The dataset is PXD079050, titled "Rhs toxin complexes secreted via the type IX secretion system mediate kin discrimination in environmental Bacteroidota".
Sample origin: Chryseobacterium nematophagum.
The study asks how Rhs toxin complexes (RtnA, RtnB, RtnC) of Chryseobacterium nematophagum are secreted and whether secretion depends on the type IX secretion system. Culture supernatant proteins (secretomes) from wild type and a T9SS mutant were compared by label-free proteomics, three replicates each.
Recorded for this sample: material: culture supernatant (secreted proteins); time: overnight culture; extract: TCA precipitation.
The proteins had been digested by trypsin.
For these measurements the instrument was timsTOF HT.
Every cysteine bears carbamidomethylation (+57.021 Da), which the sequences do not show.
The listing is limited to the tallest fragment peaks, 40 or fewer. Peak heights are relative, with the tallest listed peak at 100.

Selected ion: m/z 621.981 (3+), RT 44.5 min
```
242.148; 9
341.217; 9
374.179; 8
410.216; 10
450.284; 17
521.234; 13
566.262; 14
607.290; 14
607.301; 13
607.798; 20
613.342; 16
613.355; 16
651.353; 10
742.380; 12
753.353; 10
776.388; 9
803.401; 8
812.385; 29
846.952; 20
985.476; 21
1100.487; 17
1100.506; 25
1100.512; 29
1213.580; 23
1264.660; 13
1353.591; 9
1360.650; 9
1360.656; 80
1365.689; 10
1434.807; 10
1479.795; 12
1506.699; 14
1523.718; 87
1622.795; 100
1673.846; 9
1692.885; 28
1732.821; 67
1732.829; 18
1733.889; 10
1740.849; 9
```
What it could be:
  LQVYFIDNEEYFKR: 0.99
Elemental formula: C88H126N20O25 | Calculated mass: 1862.9203 Da | Share of listed intensity explained: 46% | Backbone bonds with an ion: 9 of 13 | Protein's organism: Chryseobacterium nematophagum | Measured neutral mass: 1862.921 Da | Residues the ladder does not order: L1-Q2, N8-E9, F12-R14
Ion assignments: 242.148 (b2); 341.217 (b3); 450.284 (y3); 607.301 (y9 2+); 613.342 (y4); 651.353 (b5); 742.380 (y5); 753.353 (y11-H2O 2+); 985.476 (y7); 1100.506 (y8); 1213.580 (y9); 1360.650 (y10); 1506.699 (y11-NH3); 1523.718 (y11); 1622.795 (y12); 1732.829 (y13-H2O)